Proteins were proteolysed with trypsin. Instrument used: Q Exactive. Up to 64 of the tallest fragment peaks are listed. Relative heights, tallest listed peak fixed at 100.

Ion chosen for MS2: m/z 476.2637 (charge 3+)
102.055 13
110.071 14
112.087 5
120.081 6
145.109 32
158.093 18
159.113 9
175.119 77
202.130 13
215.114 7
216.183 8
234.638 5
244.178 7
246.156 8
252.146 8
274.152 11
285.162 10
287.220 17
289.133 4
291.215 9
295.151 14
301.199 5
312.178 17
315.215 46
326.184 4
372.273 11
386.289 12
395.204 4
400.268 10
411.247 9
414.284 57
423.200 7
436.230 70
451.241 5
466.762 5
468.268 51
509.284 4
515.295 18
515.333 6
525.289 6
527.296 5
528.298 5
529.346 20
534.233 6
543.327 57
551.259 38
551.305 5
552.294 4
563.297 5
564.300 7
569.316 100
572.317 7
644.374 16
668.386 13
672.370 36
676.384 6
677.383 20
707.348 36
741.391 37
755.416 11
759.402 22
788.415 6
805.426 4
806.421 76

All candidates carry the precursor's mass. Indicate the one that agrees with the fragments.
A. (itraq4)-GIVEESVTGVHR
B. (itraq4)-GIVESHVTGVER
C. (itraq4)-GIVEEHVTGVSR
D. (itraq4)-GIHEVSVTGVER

A; (itraq4)-GIVEESVTGVHR. In terms of matched b and y ions, the counts are 15 for A, 5 for B, 7 for C and 3 for D.

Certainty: high, 99%
Peak identities: {"y5": 569.316, "y1": 175.119, "b3": 414.284, "b4": 543.327, "y4": 468.268, "b2": 315.215, "b6-H2O": 741.391, "b5": 672.370, "intact tag": 145.109, "b6": 759.402, "y1-NH3": 158.093, "y2": 312.178, "a2": 287.220, "a5": 644.374, "immonium H": 110.071, "y2-NH3": 295.151, "immonium E": 102.055, "b1": 202.130, "y6": 668.386, "a3": 386.289, "y7": 755.416, "y5^2+": 285.162, "y3": 411.247, "a4": 515.333, "y4^2+": 234.638, "y4-NH3": 451.241, "y5-H2O": 551.305, "immonium R-NH3": 112.087, "y6-NH3^2+": 326.184, "y5-NH3": 552.294, "int TGVH": 395.204}